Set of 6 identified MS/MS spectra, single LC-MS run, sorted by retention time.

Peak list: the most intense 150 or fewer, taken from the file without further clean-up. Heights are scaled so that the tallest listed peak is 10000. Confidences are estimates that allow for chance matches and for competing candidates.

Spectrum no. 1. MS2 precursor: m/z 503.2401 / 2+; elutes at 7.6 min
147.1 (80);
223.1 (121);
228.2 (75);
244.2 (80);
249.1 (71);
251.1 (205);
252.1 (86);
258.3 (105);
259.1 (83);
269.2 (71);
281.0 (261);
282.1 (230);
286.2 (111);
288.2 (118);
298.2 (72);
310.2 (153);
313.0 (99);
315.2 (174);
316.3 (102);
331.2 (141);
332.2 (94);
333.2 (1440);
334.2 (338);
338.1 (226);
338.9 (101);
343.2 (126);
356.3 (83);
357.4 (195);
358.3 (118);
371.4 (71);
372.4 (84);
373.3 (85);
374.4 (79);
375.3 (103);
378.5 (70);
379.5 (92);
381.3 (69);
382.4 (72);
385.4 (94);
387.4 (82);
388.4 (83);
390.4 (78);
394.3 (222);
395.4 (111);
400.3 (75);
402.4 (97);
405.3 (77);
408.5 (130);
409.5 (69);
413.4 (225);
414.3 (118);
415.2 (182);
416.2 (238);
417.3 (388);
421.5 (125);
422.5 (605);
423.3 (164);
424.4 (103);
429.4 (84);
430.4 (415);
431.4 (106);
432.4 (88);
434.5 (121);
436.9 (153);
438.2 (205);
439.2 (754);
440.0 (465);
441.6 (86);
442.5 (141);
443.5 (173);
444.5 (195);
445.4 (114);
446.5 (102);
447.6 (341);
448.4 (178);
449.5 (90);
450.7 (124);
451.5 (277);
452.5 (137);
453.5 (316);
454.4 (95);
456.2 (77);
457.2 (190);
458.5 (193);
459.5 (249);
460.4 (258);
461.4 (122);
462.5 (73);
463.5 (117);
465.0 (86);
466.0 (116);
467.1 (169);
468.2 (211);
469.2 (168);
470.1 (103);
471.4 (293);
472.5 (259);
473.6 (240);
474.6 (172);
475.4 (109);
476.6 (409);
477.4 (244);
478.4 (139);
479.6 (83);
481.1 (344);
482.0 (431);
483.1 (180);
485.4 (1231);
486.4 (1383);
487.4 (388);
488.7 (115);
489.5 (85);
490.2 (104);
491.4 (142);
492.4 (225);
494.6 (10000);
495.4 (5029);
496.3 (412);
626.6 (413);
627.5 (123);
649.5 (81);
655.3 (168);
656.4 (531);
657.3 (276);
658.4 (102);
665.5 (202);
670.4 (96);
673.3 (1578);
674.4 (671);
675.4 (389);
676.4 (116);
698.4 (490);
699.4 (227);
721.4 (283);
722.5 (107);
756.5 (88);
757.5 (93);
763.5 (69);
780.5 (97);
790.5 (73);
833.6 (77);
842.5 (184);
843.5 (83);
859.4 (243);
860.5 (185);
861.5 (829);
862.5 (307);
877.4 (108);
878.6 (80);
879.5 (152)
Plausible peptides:
1. QSDRGEWK [0.98]
PTMs: none
Formula: C42H64N14O15
Bonds covered: 1 of 7
Marked peaks: {"333.2": "y2", "494.6": "p-H2O 2+", "656.4": "b6-NH3", "673.3": "b6", "674.4": "b6 isotope"}

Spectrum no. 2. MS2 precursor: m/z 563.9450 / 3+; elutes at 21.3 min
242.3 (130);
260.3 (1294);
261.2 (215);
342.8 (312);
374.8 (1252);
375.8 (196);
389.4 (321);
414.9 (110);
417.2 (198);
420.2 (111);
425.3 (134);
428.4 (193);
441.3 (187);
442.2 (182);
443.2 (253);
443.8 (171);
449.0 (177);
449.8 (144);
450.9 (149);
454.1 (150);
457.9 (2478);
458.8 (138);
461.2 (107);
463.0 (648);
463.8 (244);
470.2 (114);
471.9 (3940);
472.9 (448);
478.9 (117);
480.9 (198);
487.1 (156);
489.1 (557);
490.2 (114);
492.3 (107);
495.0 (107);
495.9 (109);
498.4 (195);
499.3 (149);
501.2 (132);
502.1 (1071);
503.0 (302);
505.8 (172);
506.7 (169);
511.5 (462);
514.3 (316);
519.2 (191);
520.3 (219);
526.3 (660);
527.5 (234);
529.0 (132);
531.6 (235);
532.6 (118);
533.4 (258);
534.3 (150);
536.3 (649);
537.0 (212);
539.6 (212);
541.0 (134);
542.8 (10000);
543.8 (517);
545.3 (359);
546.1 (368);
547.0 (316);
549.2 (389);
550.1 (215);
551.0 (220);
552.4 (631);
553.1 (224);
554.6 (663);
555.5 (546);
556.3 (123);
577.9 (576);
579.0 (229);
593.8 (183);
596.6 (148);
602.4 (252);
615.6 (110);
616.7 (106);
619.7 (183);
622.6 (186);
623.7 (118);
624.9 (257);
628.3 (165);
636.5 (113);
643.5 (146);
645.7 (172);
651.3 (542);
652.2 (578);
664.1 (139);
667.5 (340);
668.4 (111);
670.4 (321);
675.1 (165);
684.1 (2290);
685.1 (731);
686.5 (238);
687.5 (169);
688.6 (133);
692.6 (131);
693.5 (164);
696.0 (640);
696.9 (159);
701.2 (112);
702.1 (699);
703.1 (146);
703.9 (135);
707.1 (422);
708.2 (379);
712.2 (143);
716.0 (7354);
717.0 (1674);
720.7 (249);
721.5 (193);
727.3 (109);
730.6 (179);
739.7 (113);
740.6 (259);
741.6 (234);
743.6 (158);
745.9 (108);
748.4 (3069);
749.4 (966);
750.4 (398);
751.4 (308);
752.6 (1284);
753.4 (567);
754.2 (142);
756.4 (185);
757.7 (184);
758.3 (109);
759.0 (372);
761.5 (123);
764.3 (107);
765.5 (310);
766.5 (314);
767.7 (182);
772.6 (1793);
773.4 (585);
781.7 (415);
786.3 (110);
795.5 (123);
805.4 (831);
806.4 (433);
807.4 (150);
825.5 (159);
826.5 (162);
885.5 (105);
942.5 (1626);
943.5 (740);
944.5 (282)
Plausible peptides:
1. GELTRTFHPDM[Oxidation]EIK [0.99]
PTMs: oxidation on M11
Formula: C73H116N20O24S
Bonds covered: 7 of 13
Marked peaks: {"260.3": "y2", "374.8": "y6 2+", "471.9": "b8 2+", "502.1": "y12 3+", "520.3": "b9 2+", "536.3": "y4", "716.0": "b12 2+", "748.4": "y6", "749.4": "y6 isotope", "752.6": "y12 2+", "772.6": "b13 2+", "805.4": "b7", "806.4": "b7 isotope", "942.5": "b8", "943.5": "b8 isotope"}

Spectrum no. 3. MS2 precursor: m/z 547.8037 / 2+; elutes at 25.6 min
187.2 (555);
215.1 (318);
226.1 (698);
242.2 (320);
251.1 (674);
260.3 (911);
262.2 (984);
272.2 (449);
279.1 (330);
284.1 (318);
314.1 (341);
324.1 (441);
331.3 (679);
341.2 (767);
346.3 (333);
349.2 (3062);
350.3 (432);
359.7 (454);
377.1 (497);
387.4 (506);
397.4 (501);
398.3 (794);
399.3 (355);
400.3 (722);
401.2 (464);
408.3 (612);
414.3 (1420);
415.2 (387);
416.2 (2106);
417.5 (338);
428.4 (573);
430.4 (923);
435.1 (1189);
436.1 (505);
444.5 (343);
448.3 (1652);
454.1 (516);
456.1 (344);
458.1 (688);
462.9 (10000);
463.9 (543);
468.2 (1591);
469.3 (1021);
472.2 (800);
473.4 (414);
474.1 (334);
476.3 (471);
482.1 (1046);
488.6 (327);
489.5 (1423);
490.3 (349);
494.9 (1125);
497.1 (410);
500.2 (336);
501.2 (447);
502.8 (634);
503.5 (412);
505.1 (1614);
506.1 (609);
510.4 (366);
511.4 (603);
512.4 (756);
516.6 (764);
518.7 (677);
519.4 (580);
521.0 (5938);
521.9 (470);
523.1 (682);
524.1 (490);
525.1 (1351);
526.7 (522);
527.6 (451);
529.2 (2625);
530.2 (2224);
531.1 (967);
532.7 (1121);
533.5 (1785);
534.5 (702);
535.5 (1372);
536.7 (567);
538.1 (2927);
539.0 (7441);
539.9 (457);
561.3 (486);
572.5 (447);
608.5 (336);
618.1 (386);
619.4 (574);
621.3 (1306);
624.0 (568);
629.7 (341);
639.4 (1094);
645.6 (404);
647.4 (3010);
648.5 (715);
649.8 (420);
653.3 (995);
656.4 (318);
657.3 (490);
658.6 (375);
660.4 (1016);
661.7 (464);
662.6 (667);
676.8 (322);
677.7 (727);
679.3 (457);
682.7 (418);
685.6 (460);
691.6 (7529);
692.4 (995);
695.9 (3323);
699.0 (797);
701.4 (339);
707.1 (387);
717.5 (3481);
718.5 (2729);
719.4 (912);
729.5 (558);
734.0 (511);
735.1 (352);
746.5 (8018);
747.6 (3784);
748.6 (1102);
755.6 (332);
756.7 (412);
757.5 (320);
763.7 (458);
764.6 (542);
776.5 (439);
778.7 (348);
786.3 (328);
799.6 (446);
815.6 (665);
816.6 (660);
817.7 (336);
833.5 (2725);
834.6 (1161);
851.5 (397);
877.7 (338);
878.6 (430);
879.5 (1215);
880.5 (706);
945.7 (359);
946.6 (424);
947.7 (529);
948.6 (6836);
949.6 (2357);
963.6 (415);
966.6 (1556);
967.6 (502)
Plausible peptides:
1. MFRVLVSDK [0.99]
PTMs: none
Formula: C49H83N13O13S
Bonds covered: 7 of 8
Marked peaks: {"251.1": "a2", "262.2": "y2", "279.1": "b2", "349.2": "y3", "350.3": "y3 isotope", "448.3": "y4", "539.0": "p-H2O 2+", "647.4": "b5", "648.5": "b5 isotope", "660.4": "y6", "729.5": "b6-NH3", "746.5": "b6", "747.6": "b6 isotope", "833.5": "b7", "834.6": "b7 isotope", "948.6": "b8", "949.6": "b8 isotope", "963.6": "y8"}

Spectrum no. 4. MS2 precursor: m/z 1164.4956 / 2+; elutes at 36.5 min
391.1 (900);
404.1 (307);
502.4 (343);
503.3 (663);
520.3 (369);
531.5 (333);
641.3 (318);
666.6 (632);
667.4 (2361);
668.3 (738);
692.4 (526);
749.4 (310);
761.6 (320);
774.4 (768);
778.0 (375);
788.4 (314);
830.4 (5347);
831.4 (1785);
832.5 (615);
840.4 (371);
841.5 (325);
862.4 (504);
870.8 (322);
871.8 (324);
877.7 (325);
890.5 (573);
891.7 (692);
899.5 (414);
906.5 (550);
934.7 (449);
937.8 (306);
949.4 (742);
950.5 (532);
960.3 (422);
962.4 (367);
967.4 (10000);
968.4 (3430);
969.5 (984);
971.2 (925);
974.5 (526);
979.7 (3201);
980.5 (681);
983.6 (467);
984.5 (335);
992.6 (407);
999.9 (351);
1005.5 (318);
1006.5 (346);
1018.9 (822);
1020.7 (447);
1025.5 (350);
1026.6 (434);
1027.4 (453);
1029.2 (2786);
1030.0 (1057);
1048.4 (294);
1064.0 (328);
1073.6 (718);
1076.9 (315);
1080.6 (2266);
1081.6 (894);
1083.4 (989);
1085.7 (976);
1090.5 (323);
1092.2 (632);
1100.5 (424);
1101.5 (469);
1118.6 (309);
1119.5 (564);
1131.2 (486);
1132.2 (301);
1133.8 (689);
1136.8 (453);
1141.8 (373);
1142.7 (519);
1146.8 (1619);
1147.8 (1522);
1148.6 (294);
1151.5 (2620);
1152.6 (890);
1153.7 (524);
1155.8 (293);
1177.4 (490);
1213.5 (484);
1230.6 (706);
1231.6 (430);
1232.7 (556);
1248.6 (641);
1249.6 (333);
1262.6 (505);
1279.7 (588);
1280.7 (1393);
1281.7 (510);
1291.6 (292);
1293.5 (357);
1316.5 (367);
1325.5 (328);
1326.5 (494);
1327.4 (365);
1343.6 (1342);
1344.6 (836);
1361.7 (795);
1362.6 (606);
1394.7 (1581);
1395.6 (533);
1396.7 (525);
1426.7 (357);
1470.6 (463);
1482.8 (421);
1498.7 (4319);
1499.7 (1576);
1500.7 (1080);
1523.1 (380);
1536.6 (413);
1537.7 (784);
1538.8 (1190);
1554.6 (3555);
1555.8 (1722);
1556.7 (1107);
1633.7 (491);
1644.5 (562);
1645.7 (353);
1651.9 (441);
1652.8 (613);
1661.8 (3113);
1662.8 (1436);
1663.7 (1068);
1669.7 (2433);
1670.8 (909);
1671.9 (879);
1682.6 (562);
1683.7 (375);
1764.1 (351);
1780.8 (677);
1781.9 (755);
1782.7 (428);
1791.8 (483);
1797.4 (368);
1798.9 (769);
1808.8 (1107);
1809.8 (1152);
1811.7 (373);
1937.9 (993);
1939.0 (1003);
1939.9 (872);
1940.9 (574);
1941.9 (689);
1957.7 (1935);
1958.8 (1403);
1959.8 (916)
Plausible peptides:
1. GTIVC[Carbamidomethyl]QDC[Carbamidomethyl]NEAIHYFEDEK [0.99]
PTMs: carbamidomethylation on C5 and carbamidomethylation on C8
Formula: C98H146N26O36S2
Bonds covered: 14 of 18
Marked peaks: {"391.1": "y3", "520.3": "y4", "667.4": "y5", "668.3": "y5 isotope", "774.4": "b7", "830.4": "y6", "831.4": "y6 isotope", "906.5": "a8", "949.4": "y7-H2O", "950.5": "y7-H2O isotope", "967.4": "y7", "968.4": "y7 isotope", "979.7": "y15 2+", "1029.2": "y16 2+", "1080.6": "y8", "1081.6": "y8 isotope", "1085.7": "y17 2+", "1151.5": "y9", "1152.6": "y9 isotope", "1177.4": "b10", "1230.6": "b11-H2O", "1248.6": "b11", "1249.6": "b11 isotope", "1262.6": "y10-H2O", "1280.7": "y10", "1281.7": "y10 isotope", "1343.6": "b12-H2O", "1361.7": "b12", "1362.6": "b12 isotope", "1394.7": "y11", "1395.6": "y11 isotope", "1498.7": "b13", "1499.7": "b13 isotope", "1536.6": "y12-H2O", "1537.7": "y12-NH3", "1554.6": "y12", "1555.8": "y12 isotope", "1633.7": "a14", "1652.8": "y13-NH3", "1661.8": "b14", "1662.8": "b14 isotope", "1669.7": "y13", "1670.8": "y13 isotope", "1791.8": "b15-NH3", "1808.8": "b15", "1809.8": "b15 isotope", "1937.9": "b16", "1939.0": "b16 isotope", "1957.7": "y15", "1958.8": "y15 isotope"}

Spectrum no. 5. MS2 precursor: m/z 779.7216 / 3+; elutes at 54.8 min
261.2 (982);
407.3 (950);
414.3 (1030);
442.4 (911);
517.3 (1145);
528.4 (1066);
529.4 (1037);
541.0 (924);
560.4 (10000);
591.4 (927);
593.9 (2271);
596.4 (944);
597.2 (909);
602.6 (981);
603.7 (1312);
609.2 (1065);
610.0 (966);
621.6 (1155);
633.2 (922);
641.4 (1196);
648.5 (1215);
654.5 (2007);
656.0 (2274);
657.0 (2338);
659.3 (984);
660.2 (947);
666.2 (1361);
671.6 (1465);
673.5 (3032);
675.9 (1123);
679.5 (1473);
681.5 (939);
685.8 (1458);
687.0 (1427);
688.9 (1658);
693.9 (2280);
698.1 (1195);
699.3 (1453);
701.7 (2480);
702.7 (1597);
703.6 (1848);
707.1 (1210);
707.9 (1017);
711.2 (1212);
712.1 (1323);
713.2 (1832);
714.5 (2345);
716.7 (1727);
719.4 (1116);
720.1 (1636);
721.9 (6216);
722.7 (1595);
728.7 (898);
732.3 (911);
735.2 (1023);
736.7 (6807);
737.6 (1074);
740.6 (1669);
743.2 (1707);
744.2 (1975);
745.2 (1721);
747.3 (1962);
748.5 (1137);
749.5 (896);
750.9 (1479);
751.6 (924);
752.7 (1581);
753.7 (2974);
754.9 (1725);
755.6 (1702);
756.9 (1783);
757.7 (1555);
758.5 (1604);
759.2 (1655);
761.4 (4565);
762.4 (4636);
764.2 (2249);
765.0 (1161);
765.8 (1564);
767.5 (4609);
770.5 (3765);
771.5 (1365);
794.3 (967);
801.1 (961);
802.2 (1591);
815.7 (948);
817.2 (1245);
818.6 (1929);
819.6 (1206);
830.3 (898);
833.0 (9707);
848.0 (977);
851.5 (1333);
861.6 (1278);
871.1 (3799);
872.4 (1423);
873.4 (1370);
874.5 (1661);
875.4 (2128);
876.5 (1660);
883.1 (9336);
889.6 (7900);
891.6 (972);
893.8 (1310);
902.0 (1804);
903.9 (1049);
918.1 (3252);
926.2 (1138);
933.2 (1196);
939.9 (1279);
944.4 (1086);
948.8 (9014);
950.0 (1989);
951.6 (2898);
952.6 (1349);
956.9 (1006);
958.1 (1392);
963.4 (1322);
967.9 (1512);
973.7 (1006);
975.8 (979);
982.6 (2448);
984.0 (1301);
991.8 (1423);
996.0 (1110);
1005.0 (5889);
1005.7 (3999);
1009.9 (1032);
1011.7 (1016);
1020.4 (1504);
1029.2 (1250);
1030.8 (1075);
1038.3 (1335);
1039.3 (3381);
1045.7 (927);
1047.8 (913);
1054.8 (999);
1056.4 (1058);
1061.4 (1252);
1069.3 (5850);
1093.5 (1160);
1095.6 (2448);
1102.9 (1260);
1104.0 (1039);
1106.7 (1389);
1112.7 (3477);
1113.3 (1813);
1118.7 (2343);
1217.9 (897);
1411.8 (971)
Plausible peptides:
1. ISQLMEAEQRMSM[Oxidation]LIGELNK [0.95]
PTMs: oxidation on M13
Formula: C97H169N27O33S3
Bonds covered: 14 of 19
Marked peaks: {"261.2": "y2", "442.4": "b4", "560.4": "y5", "593.9": "b10 2+", "654.5": "y11 2+", "673.5": "y6", "767.5": "b13-H2O 2+", "818.6": "y14 2+", "833.0": "b14 2+", "883.1": "y15 2+", "889.6": "b15 2+", "918.1": "b16 2+", "948.8": "y16 2+", "982.6": "b17 2+", "1005.0": "y17 2+", "1020.4": "y9", "1039.3": "b18 2+", "1069.3": "y18 2+", "1112.7": "y19 2+"}

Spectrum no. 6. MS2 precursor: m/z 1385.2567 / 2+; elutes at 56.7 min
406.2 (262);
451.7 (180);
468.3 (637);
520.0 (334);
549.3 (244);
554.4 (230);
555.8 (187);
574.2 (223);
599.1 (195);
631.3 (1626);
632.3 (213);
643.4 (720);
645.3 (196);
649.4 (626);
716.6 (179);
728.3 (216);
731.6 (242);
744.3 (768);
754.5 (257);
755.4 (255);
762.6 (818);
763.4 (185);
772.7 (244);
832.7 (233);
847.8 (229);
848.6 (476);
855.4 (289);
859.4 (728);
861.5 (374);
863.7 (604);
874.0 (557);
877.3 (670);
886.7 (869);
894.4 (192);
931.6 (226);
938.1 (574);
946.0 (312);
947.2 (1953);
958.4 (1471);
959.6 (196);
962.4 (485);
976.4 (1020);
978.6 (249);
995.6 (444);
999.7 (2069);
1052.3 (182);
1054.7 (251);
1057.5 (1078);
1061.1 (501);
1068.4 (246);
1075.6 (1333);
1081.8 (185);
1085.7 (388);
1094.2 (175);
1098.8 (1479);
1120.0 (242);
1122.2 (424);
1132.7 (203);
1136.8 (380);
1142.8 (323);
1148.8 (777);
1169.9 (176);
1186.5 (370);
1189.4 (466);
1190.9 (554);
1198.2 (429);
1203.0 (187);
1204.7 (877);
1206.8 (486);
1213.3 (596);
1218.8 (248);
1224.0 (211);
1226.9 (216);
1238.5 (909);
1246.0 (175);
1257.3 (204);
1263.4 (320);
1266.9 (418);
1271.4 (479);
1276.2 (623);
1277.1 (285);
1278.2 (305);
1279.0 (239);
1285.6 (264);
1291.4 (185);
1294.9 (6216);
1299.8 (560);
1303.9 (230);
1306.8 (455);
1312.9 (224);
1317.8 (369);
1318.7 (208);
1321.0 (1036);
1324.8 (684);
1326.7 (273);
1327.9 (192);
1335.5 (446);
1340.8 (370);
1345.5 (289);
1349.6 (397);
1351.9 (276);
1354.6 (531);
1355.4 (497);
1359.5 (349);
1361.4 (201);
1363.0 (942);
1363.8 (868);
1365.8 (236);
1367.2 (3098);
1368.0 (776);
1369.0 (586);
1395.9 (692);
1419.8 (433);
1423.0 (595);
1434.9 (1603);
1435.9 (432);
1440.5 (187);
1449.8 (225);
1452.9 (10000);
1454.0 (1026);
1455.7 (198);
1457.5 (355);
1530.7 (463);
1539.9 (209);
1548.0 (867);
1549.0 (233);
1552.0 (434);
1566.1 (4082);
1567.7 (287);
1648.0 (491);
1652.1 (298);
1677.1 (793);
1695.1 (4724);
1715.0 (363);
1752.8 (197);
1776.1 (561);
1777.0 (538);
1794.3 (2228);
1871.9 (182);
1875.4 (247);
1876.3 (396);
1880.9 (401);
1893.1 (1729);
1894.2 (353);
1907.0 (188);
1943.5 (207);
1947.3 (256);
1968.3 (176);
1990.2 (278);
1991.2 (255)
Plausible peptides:
1. EVEQYIDVVEIGTPVVINEGLRAVK [0.99]
PTMs: none
Formula: C124H205N31O40
Bonds covered: 15 of 24
Marked peaks: {"468.3": "b4-H2O", "631.3": "b5-H2O", "643.4": "y6", "649.4": "b5", "762.6": "b6", "763.4": "b6 isotope", "772.7": "y7", "886.7": "y8", "947.2": "y18 2+", "958.4": "b8-H2O", "976.4": "b8", "999.7": "y9", "1057.5": "b9-H2O", "1075.6": "b9", "1098.8": "y10", "1204.7": "b10", "1294.9": "y12", "1299.8": "b11-H2O", "1317.8": "b11", "1318.7": "b11 isotope", "1321.0": "y24 2+", "1395.9": "y13", "1434.9": "y14-H2O", "1452.9": "y14", "1454.0": "y14 isotope", "1548.0": "y15-H2O", "1566.1": "y15", "1677.1": "y16-H2O", "1695.1": "y16", "1776.1": "y17-H2O", "1777.0": "y17-H2O isotope", "1794.3": "y17", "1893.1": "y18", "1894.2": "y18 isotope", "1990.2": "y19-H2O"}

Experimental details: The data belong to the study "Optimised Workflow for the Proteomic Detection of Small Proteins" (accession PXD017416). The sample originates from Bacillus subtilis subsp. subtilis str. 168. The sample: strain: 168 trp+; material: cells (intracellular proteins); extract: Lys-C digest; method: LTQ Orbitrap Elite, CID. Ions fragmented via CID. Fragments were measured at unit resolution, so match them within 0.5 m/z.